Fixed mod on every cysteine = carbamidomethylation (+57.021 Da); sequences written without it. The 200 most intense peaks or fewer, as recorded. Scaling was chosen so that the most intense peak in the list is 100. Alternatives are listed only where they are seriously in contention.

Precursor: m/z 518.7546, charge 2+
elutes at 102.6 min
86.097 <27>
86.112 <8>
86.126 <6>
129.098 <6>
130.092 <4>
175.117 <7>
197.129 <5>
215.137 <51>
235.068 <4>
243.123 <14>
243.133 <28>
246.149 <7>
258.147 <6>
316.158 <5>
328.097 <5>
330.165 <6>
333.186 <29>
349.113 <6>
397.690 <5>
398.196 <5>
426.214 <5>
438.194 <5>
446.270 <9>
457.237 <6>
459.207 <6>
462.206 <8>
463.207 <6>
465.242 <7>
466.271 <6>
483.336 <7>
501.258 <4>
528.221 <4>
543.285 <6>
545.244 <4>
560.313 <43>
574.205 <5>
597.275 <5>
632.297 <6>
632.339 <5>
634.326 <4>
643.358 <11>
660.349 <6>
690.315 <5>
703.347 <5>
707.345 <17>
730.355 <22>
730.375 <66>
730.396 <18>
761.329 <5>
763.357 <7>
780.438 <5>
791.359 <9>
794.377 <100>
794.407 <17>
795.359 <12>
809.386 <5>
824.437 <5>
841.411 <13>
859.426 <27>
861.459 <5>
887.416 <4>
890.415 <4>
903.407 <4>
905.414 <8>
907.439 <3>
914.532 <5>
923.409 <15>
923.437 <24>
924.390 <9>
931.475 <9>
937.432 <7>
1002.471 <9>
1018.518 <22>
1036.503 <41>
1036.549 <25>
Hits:
  IESM(+15.99)NLSAR, 0.99
Calculated monoisotopic mass: 1035.5019 Da
Precursor mass error: -7.0 ppm
From protein: DNA-directed RNA polymerase subunit alpha (rpoA, P56001)
Residues: 261-269
Species: Helicobacter pylori
Order not shown by the fragments: none
Ion assignments:
86.097 → imm(L/I)
175.117 → y1
215.137 → a2
243.133 → b2
316.158 → y3-NH3
330.165 → b3
333.186 → y3
397.690 → y7(2+)
446.270 → y4
462.206 → y8(2+)
543.285 → y5-NH3
560.313 → y5
574.205 → b5-NH3
690.315 → y6-NH3
707.345 → y6
763.357 → a7
791.359 → b7
794.377 → y7
859.426 → y8-CH4SO
905.414 → y8-H2O
923.409 → y8
1036.503 → parent

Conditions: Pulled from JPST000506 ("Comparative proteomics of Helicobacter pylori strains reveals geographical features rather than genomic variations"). Experimental condition: organism: Helicobacter pylori. The protein sample was treated with trypsin for digestion.